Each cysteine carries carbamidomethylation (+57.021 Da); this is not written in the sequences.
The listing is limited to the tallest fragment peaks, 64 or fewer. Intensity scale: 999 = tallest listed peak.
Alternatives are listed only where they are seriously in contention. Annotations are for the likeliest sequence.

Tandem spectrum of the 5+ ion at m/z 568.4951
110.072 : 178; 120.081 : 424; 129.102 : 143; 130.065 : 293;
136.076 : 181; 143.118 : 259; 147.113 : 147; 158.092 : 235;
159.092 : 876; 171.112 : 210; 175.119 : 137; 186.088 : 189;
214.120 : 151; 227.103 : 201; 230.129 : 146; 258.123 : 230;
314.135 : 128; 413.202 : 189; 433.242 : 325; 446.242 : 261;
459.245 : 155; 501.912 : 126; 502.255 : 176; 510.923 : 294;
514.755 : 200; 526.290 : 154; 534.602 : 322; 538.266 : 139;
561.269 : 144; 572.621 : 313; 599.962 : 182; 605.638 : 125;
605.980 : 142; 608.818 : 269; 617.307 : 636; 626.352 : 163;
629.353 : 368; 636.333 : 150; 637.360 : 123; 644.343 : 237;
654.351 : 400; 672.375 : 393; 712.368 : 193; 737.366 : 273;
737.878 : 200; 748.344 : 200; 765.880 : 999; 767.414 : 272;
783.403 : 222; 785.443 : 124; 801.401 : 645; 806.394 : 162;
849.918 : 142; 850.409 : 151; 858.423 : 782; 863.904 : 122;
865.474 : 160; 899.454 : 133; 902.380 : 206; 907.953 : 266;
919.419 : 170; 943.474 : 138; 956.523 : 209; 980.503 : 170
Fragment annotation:
- 765.880: y(14)++
- 159.092: imm(W)
- 858.423: y(16)++
- 801.401: y(15)++
- 120.081: imm(F)
- 654.351: b(7)+
- 629.353: y(5)+
- 433.242: y(7)++
- 534.602: y(15)+++
- 572.621: y(16)+++
- 510.923: y(14)+++
- 737.366: y(13)++
- 608.818: y(10)++
- 907.953: y(17)++
- 143.118: int. GL-CO
- 644.343: y(11)++
- 158.092: y(1)-NH3+
- 258.123: int. WA
- 171.112: int. GL
- 227.103: int. PE
- 712.368: int. PESVIW
- 186.088: int. NA
- 413.202: int. PESV
- 110.072: imm(H)
- 980.503: y(8)+
- 626.352: a(7)+
- 865.474: y(7)+
- 459.245: y(3)+
- 526.290: int. PESVI
- 214.120: int. VN
- 636.333: b(7)-H2O+
- 230.129: y(3)++
- 849.918: y(16)-NH3++
- 943.474: y(18)++
- 175.119: y(1)+
- 899.454: y(17)-NH3++
- 314.135: int. PES
- 605.638: y(17)+++
First choice: AGLPESVIWAVNAGGEAHVDVHGIHFR (very strong, 99%)
PTMs: none
Calculated monoisotopic mass: 2837.4361 Da
Cleavages seen: 14 of 26
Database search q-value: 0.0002
From protein: Malectin (Mlec, Q6ZQI3)
Protein positions: 41-67
Organism: Mus musculus
Precursor neutral mass: 2837.439 Da
Termini: one end was not made by the enzyme
Residues whose order the peaks leave open: A1-V7, I8-W9, G15-E16, H18-V19, V21-H22, G23-I24, H25-F26

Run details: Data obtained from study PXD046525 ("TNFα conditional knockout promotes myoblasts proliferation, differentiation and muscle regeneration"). Source organism: Mus musculus. Recorded for this sample: material: primary myoblasts; genotype: floxed control (Tnf flox); time: 2 days differentiation; extract: cytoplasmic protein fraction. Digestion: trypsin. Instrument: Orbitrap Exploris 480 (fragmentation by HCD).